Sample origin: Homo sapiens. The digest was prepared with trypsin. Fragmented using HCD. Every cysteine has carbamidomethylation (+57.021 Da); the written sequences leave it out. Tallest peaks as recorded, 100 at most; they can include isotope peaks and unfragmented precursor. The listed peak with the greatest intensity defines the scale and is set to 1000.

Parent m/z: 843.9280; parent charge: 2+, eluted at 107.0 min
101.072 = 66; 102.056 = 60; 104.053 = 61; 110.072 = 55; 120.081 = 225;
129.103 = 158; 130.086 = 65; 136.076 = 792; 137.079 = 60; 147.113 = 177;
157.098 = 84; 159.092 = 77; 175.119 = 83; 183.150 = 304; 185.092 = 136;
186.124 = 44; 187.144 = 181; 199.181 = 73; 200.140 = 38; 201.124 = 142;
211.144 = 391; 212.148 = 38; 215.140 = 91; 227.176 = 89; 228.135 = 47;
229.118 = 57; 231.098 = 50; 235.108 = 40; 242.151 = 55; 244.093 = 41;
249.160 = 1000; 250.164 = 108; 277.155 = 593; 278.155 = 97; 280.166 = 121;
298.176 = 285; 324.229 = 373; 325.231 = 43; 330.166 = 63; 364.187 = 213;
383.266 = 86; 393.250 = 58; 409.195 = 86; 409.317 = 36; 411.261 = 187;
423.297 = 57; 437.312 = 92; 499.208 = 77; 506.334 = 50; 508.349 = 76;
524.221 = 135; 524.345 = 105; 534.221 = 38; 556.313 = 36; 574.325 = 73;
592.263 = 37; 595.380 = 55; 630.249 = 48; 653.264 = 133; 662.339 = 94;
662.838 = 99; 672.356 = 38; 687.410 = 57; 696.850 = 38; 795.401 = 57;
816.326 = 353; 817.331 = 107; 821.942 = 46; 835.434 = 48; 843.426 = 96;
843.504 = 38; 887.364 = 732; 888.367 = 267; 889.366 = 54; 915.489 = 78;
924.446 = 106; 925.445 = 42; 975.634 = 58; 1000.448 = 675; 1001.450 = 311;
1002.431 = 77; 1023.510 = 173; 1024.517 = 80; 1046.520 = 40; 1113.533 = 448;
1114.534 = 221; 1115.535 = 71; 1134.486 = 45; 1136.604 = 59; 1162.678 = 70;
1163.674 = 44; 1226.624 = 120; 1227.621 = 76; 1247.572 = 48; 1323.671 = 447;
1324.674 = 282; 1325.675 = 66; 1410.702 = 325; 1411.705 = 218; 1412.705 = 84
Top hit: YLSPLLLAYEDMMK, 0.99
Monoisotopic mass: 1685.8409 Da
Source protein: Centrosomal protein of 89 kDa (CEP89, Q96ST8)
Protein positions: 365-378
Peak assignments: immonium E at 102.056 | immonium M at 104.053 | y1-H2O at 129.103 | y1-NH3 at 130.086 | immonium Y at 136.076 | immonium Y 13C at 137.079 | y1 at 147.113 | internal SP-CO at 157.098 | internal PL-CO at 183.150 | internal SP at 185.092 | internal LL-CO at 199.181 | internal LS at 201.124 | internal PL at 211.144 | internal PL 13C at 212.148 | internal LL at 227.176 | internal AY at 235.108 | a2 at 249.160 | a2 13C at 250.164 | b2 at 277.155 | internal LSP-H2O at 280.166 | internal LSP at 298.176 | internal PLL at 324.229 | internal PLL 13C at 325.231 | b3 at 364.187 | y3 at 409.195 | internal LSPL at 411.261 | internal PLLL at 437.312 | internal PLLLA at 508.349 | y4 at 524.221 | b5-H2O at 556.313 | b5 at 574.325 | y5 at 653.264 | y11^2+ at 662.339 | y11^2+ 13C at 662.838 | b6 at 687.410 | y12-H2O^2+ at 696.850 | y6 at 816.326 | y6 13C at 817.331 | y7 at 887.364 | y7 13C at 888.367 | y7 13C2 at 889.366 | y8 at 1000.448 | y8 13C at 1001.450 | y9 at 1113.533 | y9 13C at 1114.534 | y9 13C2 at 1115.535 | y10 at 1226.624 | y10 13C at 1227.621 | y11 at 1323.671 | y11 13C at 1324.674 | y11 13C2 at 1325.675 | y12 at 1410.702 | y12 13C at 1411.705 | y12 13C2 at 1412.705